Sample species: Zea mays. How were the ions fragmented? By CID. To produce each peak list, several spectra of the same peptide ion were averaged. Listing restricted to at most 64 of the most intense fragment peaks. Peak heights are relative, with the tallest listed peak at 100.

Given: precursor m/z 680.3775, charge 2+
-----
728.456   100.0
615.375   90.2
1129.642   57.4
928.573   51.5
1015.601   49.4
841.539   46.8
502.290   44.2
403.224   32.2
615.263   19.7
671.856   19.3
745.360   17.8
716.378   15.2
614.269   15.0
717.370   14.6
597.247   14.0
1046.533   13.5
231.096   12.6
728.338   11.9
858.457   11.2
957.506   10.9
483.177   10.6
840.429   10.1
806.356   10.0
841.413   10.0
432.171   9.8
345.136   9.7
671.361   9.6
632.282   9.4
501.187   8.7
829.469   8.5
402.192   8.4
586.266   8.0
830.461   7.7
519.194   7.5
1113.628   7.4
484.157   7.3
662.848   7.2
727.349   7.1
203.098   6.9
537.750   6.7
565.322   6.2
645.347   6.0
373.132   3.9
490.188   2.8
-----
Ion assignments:
y3	403.224
y4	502.290
y5	615.375
y6	728.456
y7	841.539
y8	928.573
y9	1015.601
y10	1129.642
y10 2+	565.322
b2	231.096
b3	345.136
b4	432.171
b5	519.194
b6	632.282
b7	745.360
b8	858.457
b9	957.506
b5-H2O	501.187
b6-H2O	614.269
b6-NH3	615.263
b7-H2O	727.349
b7-NH3	728.338
b8-H2O	840.429
b8-NH3	841.413
a2	203.098
a7	717.370
a8	830.461
precursor-H2O 2+	671.361
precursor-NH3 2+	671.856
int(NSSL)	402.192
Sequence: TENSSLLLVIDR [near certain]
Modified residues: none; Share of listed intensity explained: 86%